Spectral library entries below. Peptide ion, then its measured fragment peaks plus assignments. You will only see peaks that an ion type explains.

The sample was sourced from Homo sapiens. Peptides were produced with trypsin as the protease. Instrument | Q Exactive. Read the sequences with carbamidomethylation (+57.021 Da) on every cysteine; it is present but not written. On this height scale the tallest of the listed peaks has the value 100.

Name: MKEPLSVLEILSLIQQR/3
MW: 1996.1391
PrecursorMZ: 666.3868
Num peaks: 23
173.128 6 int LS-CO
175.118 7 y1
199.179 3 int IL-CO
201.123 7 int LS
227.174 3 int IL
243.133 7 int LE
303.177 7 y2
389.184 7 b3
431.234 22 y3
544.318 50 y4
639.368 10 int PLSVLE
657.403 28 y5
668.344 5 b6-H2O
686.347 3 b6
744.434 100 y6
767.414 5 b7-H2O
785.417 10 b7
857.520 47 y7
898.509 12 b8
970.603 12 y8
1027.546 45 b9
1099.636 8 y9
1140.635 8 b10
Reliability: near certain